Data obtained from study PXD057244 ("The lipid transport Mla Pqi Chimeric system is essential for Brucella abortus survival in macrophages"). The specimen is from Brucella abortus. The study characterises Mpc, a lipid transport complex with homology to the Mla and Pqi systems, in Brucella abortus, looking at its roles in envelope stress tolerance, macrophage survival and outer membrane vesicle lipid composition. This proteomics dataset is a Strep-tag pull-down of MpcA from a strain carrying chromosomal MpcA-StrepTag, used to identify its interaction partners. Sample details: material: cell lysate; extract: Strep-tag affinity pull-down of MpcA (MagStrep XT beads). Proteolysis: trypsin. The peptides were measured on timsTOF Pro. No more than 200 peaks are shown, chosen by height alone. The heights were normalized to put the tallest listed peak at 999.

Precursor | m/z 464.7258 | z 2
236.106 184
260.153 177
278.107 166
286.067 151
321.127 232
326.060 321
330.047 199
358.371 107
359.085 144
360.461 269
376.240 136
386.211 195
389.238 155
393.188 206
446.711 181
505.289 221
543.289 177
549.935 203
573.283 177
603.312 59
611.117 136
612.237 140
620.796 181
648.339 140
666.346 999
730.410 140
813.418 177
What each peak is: {"389.238": "y3", "648.339": "y5-H2O", "666.346": "y5", "813.418": "y6"}
Sequence: DFYNLEK 95%
Modified residues: none | Calculated monoisotopic mass: 927.4338 Da | Error: +3.5 ppm | From protein: Ribosomal silencing factor RsfS (rsfS, Q57B49) | Residues the ladder does not order: Y3-N4, L5-K7